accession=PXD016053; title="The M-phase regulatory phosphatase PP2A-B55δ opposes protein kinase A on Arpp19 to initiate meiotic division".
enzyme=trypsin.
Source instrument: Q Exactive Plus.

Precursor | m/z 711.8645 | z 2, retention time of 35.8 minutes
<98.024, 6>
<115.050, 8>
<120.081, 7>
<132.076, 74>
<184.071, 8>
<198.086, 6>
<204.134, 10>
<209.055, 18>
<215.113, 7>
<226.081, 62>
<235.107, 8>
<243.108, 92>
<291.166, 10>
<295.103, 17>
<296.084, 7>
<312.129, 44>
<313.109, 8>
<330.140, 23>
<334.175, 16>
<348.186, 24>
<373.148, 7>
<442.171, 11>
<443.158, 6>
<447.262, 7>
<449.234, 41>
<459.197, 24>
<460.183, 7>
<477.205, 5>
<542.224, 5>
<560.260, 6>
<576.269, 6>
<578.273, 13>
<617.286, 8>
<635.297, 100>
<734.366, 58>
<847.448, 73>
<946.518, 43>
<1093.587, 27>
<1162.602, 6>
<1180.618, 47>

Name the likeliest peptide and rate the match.
1. NQSFVLVGETGSGK, very high

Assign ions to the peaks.
mz,ion
120.081,Imm-F
204.134,y(2)
215.113,a(2)
226.081,b(2)-17
235.107,SF internal
243.108,b(2)
291.166,y(3)
312.129,b(3)-18
330.140,b(3)
334.175,SFV internal
348.186,y(4)
447.262,SFVL internal
449.234,y(5)
459.197,b(4)-18
460.183,b(4)-17
477.205,b(4)
560.260,y(6)-18
578.273,y(6)
617.286,y(7)-18
635.297,y(7)
734.366,y(8)
847.448,y(9)
946.518,y(10)
1093.587,y(11)
1162.602,y(12)-18
1180.618,y(12)

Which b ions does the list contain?
b2, b3 and b4.

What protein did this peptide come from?
ATP-dependent RNA helicase DHX15 (XELAEV_18008967mg, A0A974I0C3), residues 121 to 134; the same sequence is also encoded elsewhere (other genes: 1).

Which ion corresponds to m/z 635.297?
Ion y(7) is the peak at m/z 635.297: the last 7 residues (GETGSGK), charge 1+.